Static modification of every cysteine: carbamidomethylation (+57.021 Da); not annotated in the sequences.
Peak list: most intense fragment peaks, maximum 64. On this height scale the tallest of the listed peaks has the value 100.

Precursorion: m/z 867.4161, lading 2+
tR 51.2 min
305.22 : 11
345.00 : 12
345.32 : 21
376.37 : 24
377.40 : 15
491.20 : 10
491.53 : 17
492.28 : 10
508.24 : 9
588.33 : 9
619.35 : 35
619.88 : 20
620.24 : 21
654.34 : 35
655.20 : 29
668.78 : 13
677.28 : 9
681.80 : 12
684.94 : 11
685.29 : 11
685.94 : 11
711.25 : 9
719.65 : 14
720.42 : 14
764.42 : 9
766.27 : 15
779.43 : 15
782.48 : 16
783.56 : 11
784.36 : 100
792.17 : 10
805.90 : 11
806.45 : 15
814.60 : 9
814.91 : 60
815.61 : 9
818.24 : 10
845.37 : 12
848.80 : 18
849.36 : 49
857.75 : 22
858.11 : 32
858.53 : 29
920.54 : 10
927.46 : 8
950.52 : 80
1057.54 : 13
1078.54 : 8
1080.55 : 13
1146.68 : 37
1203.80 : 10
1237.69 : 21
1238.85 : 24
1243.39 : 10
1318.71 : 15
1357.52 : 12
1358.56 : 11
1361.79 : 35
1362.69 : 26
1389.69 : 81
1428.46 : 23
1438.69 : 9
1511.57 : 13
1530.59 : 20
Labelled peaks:
y4	345.32
y7	588.33
y9	784.36
y12	1057.54
b6	677.28
b7	764.42
b9	950.52
b11	1146.68
b12	1203.80
b13	1318.71
b14	1389.69
b17++	814.91
a4	491.20
precursor-H2O++	858.11
Call: KNIYGTSGEPVGDAPAAS, 0.99
Molecular formula: C74H116N20O28
Monoisotopic mass: 1732.8268 Da
Mass error: -5.3 ppm
Explained intensity: 37%
Backbone bonds with an ion: 8 of 17
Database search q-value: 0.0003

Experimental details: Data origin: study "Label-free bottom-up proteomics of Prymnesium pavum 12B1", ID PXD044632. The sample comes from Prymnesium parvum. Recorded for this sample: strain: 12B1; material: lyophilized cell pellet; extract: tryptic peptides (urea/SDS lysate). The protein sample was treated with trypsin for digestion. Acquired on Orbitrap Fusion with CID. Fragment masses are of low resolution, good to about 0.5 m/z.